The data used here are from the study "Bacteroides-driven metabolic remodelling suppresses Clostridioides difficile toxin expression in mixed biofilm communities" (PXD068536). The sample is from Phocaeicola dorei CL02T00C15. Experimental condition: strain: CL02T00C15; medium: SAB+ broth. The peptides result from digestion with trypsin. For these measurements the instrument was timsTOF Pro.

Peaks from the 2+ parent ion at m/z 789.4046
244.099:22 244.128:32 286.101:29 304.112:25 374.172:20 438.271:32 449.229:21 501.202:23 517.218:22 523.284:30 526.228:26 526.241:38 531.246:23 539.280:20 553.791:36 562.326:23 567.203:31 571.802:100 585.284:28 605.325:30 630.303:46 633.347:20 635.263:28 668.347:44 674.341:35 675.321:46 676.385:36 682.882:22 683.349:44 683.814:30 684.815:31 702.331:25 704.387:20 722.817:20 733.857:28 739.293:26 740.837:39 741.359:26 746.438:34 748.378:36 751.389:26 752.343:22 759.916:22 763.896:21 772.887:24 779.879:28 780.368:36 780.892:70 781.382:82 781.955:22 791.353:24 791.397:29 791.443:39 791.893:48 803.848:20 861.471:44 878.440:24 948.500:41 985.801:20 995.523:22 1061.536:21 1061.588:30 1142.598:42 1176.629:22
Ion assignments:
449.23 → y4
562.33 → y5 +L
633.35 → y6 +A
746.44 → y7 +L
861.47 → y8 +D
948.50 → y9 +S
1061.59 → y10 +L
304.11 → b3 +TDS
517.22 → b5 +VN
630.30 → b6 +L
286.10 → b3-H2O
780.89 → prec-NH3++
Best match: TDSVNLSDLALNTSK
Estimated confidence: almost certain, 99%
Chemical formula: C65H112N18O27
Calculated mass: 1576.7944 Da
Precursor error: +0.1 ppm
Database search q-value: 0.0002
From protein: DNA topoisomerase 1 (topA, A0AA95HR12)
Protein positions: 291-305
Neutral mass: 1576.795 Da